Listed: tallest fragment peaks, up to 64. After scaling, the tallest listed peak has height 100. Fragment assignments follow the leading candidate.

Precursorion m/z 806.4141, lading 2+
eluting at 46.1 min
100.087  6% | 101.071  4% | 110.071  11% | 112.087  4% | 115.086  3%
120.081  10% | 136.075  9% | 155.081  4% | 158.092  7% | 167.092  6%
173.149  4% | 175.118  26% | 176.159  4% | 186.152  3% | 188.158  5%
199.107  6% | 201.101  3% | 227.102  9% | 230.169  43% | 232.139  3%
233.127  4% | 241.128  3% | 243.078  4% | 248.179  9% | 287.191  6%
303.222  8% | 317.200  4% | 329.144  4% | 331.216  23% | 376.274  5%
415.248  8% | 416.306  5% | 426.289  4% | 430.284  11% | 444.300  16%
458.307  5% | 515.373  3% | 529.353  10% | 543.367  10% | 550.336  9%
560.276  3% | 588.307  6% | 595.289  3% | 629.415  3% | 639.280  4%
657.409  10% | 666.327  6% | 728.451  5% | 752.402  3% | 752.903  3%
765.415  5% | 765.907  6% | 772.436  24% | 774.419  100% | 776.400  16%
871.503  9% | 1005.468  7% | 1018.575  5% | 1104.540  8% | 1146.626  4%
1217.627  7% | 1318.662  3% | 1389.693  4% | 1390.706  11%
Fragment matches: 175.118 -> y1 +R | 331.216 -> b1 +[TMT6plex]-T | 444.300 -> b2 +I | 543.367 -> b3 +V | 657.409 -> b4 +N | 772.436 -> b5 +D | 871.503 -> b6 +V | 1018.575 -> b7 +F | 1146.626 -> b8 +Q | 158.092 -> y1-NH3 | 776.400 -> y7-CH4SO | 1005.468 -> y9-CH4SO | 1104.540 -> y10-CH4SO | 1217.627 -> y11-CH4SO | 426.289 -> b2-H2O | 303.222 -> a1 | 416.306 -> a2 | 515.373 -> a3 | 629.415 -> a4 | 774.419 -> precursor-CH4SO²⁺ | 329.144 -> int VND | 101.071 -> imm(Q) | 112.087 -> imm(R-NH3) | 120.081 -> imm(F) | 230.169 -> intact tag
Likeliest peptide: [TMT6plex]-TIVNDVFQGSM[Oxidation]R (fairly high)
Mods: a TMT 6/10/11-plex tag on the N-terminus and oxidation on M11; Monoisotopic mass: 1610.8289 Da; Matched intensity: 63%; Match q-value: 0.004; Measured neutral mass: 1610.814 Da

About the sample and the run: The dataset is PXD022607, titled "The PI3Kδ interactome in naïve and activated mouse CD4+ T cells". Sample origin: Mus musculus. Sample details: material: CD4+ T cell blasts; extract: streptavidin affinity purification; mixed: p110δ-AviTag vs control pull-down, unstimulated vs TCR-stimulated. The digestion used trypsin. The measurements used Q Exactive Plus as the mass spectrometer and HCD for fragmentation.